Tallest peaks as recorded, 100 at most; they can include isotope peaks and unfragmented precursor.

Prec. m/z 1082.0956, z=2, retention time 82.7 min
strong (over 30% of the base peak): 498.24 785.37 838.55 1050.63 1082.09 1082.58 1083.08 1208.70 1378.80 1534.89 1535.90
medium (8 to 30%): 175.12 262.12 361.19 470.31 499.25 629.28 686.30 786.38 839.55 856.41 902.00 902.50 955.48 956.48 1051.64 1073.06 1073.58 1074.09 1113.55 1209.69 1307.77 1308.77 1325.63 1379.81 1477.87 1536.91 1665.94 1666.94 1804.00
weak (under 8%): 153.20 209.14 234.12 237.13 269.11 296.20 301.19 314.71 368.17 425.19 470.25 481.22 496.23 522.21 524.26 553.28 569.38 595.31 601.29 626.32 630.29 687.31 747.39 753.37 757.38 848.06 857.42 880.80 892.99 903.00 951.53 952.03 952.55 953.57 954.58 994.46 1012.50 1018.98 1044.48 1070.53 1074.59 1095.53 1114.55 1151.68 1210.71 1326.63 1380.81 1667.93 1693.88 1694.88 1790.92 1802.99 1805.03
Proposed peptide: NFVHMGVAVGTPN(+0.98)GLVVPVVR - 0.90
Modifications: deamidation on N13
Error: +4.4 ppm
Share of listed intensity explained: 93%
Order taken from the database: N1-F2, G14-V16
Fragment ions: [(175.12, "y1"), (209.14, "internal VH-CO"), (234.12, "a2"), (237.13, "internal VH"), (262.12, "b2"), (269.11, "internal HM"), (296.20, "internal VVP"), (361.19, "b3"), (368.17, "internal VHM"), (470.25, "a4"), (470.31, "y4"), (481.22, "b4-NH3"), (498.24, "b4"), (499.25, "b4 13C"), (569.38, "y5"), (601.29, "a5"), (629.28, "b5"), (630.29, "b5 13C"), (686.30, "b6"), (757.38, "a7"), (785.37, "b7"), (786.38, "b7 13C"), (838.55, "y8"), (839.55, "y8 13C"), (856.41, "b8"), (857.42, "b8 13C"), (892.99, "y18-H2O 2+"), (902.00, "y18 2+"), (902.50, "y18 2+ 13C"), (903.00, "y18 2+ 13C2"), (951.53, "y19 2+"), (952.03, "y19 2+ 13C"), (953.57, "y9"), (954.58, "y9 13C"), (955.48, "b9"), (956.48, "b9 13C"), (1012.50, "b10"), (1050.63, "y10"), (1051.64, "y10 13C"), (1073.58, "parent-NH3 2+"), (1082.09, "parent 2+"), (1082.58, "parent 2+ 13C"), (1083.08, "parent 2+ 13C2"), (1095.53, "b11-H2O"), (1113.55, "b11"), (1114.55, "b11 13C"), (1151.68, "y11"), (1208.70, "y12"), (1209.69, "y12 13C"), (1307.77, "y13"), (1308.77, "y13 13C"), (1325.63, "b13"), (1326.63, "b13 13C"), (1378.80, "y14"), (1379.81, "y14 13C"), (1380.81, "y14 13C2"), (1477.87, "y15"), (1534.89, "y16"), (1535.90, "y16 13C"), (1536.91, "y16 13C2"), (1665.94, "y17"), (1666.94, "y17 13C"), (1693.88, "b17"), (1694.88, "b17 13C"), (1790.92, "b18"), (1802.99, "y18"), (1804.00, "y18 13C")]

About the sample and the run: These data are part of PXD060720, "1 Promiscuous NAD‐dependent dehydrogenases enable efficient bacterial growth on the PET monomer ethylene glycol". The sample was obtained from Paracoccus denitrificans SD1. Conditions of this sample: material: cells. Protease for the digest: trypsin. Acquisition: HCD on Orbitrap Exploris 480.